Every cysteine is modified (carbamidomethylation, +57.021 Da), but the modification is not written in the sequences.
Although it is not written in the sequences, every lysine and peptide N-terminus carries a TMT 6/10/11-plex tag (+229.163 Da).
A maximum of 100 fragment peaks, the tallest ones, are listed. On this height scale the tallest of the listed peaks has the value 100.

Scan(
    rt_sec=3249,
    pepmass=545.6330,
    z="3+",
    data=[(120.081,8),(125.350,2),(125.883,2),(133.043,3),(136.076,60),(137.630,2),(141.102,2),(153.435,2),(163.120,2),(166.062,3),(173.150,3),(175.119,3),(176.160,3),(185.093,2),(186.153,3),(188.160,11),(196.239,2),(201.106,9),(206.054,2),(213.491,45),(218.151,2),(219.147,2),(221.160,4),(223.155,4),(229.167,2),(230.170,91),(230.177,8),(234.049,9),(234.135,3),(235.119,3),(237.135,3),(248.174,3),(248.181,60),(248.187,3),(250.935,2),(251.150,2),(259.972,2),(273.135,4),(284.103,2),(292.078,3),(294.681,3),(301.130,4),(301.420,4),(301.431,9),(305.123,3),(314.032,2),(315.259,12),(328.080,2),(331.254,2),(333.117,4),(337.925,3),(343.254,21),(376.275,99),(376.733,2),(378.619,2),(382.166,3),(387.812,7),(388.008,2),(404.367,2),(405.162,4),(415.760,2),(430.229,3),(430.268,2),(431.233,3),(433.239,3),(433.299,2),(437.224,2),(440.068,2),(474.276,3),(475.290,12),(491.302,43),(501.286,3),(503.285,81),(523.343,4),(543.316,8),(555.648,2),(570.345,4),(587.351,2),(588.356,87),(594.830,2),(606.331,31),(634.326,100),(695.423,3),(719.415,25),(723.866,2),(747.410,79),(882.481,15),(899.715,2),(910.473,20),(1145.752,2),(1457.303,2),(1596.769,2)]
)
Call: LCMLYHPDK (99%)
PTMs: only the fixed ones; Formula: C68[13C]8H121N15[15N]2O18S2; Monoisotopic mass: 1633.8726 Da; Mass error: +2.8 ppm; Bonds covered: 8 of 8; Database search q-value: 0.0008; From protein: DnaJ homolog subfamily C member 11 (Dnajc11, Q5U458); Protein's organism: Mus musculus; Neutral mass: 1633.877 Da
Identified fragments:
634.33 → b3
376.28 → y1
230.17 → intact tag
588.36 → y3
503.29 → b2
747.41 → b4
136.08 → Imm-Y
491.30 → y2
606.33 → a3
719.42 → a4
343.25 → b1
910.47 → b5
882.48 → a5
475.29 → a2
315.26 → a1
273.14 → int. YH-CO
405.16 → int. CML
570.35 → y3-H2O
301.13 → int. YH
474.28 → y2-NH3
292.08 → int. CM
235.12 → int. HP
133.04 → Imm-C(cam)
294.68 → y3 2+
501.29 → y6 2+

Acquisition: Sampled organism(s): Mus musculus. Sample details: run type: fraction series; material: hippocampus; time: 12 months of age; extract: RIPA-insoluble fraction (8 M urea, 2% SDS); tmt mix: wild type and N40K transgenic; fraction: 32. Protease for the digest: trypsin. Note that the data were acquired on Q Exactive HF with HCD fragmentation.